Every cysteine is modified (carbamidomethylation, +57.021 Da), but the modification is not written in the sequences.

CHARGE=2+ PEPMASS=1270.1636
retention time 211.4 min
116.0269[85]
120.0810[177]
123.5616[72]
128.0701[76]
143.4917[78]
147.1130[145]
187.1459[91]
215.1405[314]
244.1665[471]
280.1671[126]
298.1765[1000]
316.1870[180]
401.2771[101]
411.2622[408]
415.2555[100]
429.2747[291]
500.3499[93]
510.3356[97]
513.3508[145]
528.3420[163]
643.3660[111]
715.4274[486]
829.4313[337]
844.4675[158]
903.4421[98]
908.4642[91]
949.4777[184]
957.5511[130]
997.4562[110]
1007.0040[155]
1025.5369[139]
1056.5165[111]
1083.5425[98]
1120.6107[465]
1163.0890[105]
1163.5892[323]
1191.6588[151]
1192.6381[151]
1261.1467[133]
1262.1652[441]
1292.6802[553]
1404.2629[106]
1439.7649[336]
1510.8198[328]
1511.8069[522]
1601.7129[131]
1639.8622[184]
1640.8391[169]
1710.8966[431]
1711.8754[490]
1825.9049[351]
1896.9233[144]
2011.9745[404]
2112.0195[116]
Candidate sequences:
- LTTLVDADAEAFTAYLEAMRLPK (secure)
PTMs: none | Calculated monoisotopic mass: 2538.3040 Da | Precursor error: +3.4 ppm | Share of listed intensity explained: 69% | From protein: Formimidoyltransferase-cyclodeaminase (FTCD, O95954) | Measured neutral mass: 2538.313 Da
Identified fragments:
- 298.1765: b3-H2O
- 1292.6802: y11
- 715.4274: y6
- 244.1665: y2
- 1120.6107: y9
- 1710.8966: y15
- 411.2622: b4-H2O
- 2011.9745: y18
- 1825.9049: y16
- 829.4313: b8
- 1439.7649: y12
- 1510.8198: y13
- 215.1405: b2
- 429.2747: b4
- 1639.8622: y14
- 316.1870: b3
- 120.0810: imm(F)
- 528.3420: b5
- 844.4675: y7
- 1191.6588: y10
- 513.3508: y4
- 147.1130: y1
- 1896.9233: y17
- 1261.1467: precursor-H2O++
- 957.5511: y8
- 643.3660: b6
- 1163.0890: y21++
- 401.2771: a4
- 415.2555: internal-TTLV
- 1083.5425: b20-NH3++
- 510.3356: b5-H2O
- 187.1459: a2

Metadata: The material is from Homo sapiens. Sample details: method: Q Exactive, LC-MS/MS. Cleavage enzyme: trypsin. Fragmentation used: HCD.